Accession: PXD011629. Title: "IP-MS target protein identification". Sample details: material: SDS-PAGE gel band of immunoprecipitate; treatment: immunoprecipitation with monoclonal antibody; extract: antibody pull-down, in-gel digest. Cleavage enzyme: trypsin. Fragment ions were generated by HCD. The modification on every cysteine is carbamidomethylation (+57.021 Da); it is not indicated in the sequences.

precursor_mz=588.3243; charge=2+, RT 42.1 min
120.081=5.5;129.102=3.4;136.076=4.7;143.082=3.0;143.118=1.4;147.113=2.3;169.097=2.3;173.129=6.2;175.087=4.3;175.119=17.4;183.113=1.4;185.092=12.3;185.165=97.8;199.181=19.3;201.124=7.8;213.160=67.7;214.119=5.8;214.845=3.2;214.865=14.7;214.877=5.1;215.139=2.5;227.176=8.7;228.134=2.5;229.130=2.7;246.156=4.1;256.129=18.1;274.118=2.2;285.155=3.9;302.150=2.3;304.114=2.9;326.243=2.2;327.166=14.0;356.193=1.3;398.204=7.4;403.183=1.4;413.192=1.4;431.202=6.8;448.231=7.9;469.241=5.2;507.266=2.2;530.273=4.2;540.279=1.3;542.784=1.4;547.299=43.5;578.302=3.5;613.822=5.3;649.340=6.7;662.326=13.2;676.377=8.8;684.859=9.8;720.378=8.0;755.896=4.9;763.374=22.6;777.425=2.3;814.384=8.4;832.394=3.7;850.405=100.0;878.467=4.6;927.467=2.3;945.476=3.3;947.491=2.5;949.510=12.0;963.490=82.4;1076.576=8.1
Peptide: VLISTDVW[+15.9949]AR (confidence 90%)
PTMs: oxidation on W8 | Share of listed intensity explained: 72% | Cleavages seen: 9 of 9 | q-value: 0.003
Identified fragments: 850.405 -> y7 | 185.165 -> a2 | 963.490 -> y8 | 213.160 -> b2 | 547.299 -> y4 | 763.374 -> y6 | 199.181 -> int LI-CO | 175.119 -> y1 | 662.326 -> y5 | 227.176 -> int LI | 1076.576 -> y9 | 448.231 -> y3 | 201.124 -> int IS | 431.202 -> y3-NH3 | 173.129 -> int IS-CO | 530.273 -> y4-NH3 | 246.156 -> y2 | 832.394 -> y7-H2O | 945.476 -> y8-H2O | 304.114 -> int STD | 229.130 -> y2-NH3 | 302.150 -> int VW[+15.9949] | 326.243 -> b3 | 274.118 -> int W[+15.9949]A | 403.183 -> int STDV | 183.113 -> int IS-H2O